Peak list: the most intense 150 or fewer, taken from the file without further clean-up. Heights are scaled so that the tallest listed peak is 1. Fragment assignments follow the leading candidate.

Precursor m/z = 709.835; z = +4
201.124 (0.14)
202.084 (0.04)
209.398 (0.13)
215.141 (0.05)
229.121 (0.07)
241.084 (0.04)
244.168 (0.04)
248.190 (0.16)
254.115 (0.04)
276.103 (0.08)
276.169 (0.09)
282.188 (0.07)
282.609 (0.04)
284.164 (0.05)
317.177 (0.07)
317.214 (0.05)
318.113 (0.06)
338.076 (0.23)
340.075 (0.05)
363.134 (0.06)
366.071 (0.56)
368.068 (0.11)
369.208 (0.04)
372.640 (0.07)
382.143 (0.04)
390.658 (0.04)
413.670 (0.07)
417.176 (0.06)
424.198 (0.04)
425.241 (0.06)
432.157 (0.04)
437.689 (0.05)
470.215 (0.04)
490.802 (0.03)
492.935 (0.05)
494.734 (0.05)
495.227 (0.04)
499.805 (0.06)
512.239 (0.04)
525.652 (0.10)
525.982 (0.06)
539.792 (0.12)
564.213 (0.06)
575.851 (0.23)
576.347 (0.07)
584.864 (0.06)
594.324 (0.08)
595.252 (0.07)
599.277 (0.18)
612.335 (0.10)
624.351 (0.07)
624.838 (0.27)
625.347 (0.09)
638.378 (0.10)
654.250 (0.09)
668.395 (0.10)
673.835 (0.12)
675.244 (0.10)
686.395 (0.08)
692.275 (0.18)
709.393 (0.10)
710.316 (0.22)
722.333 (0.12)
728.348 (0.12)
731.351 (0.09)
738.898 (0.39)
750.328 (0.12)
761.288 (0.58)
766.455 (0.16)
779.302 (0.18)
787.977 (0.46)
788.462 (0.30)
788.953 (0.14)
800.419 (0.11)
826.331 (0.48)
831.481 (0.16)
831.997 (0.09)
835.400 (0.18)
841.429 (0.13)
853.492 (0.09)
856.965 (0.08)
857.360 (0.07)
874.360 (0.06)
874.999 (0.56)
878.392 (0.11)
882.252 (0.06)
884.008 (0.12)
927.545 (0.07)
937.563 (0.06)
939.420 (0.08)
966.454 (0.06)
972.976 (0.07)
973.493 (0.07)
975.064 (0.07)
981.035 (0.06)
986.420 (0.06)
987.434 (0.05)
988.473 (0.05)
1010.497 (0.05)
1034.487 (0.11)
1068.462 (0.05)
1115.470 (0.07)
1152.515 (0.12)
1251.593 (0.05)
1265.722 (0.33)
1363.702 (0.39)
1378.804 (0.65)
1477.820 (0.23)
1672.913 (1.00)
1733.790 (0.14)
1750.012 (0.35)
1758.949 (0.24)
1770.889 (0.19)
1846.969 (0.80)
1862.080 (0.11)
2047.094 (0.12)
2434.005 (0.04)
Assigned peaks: y10 2+ = 673.84; y11 2+ +D = 731.35; y14 +PVL = 1770.89; y16 2+ +SS = 972.98; b3 +AGM[Oxidation] = 276.10; b4 +S = 363.13; b6 +SN = 564.21; b7 +Q = 692.28; b8 +S = 779.30; y5-H3PO4 = 638.38; y8-H3PO4 2+ = 539.79; y10-H3PO4 2+ = 624.84; y11-H3PO4 = 1363.70; y11-H2O 2+ = 722.33; y12-H3PO4 2+ = 738.90; y14-H3PO4 = 1672.91; y16-H3PO4 = 1846.97; y18-H3PO4 = 2047.09; b5-H2O = 432.16; b7-NH3 = 675.24; b8-H2O = 761.29; b9-H2O = 874.36; int. SPV = 284.16; int. SSNQ = 417.18; int. PVLD = 425.24
Proposed peptides: {"AGM[Oxidation]SSNQSISSPVLDAVPR[Label:13C(6)]T[Phospho]PS[Phospho]R[Label:13C(6)]ER[Label:13C(6)]": "very strong"}
Elemental formula: C90[13C]18H186N36O46P2S; Theoretical neutral mass: 2835.3122 Da; Bonds covered: 9 of 24; From protein: Serine/arginine repetitive matrix protein 2 (SRRM2, Q9UQ35); Protein positions: 1394-1418; Species: Homo sapiens; Order taken from the database: A1-M3, S5-N6, P12-L14, A16-R25

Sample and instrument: In terms of species, the sample is from Homo sapiens. The digestion used trypsin. These spectra were measured on Q Exactive HF-X. Fragment m/z values are singly charged equivalents where a charge could be assigned, and as recorded otherwise.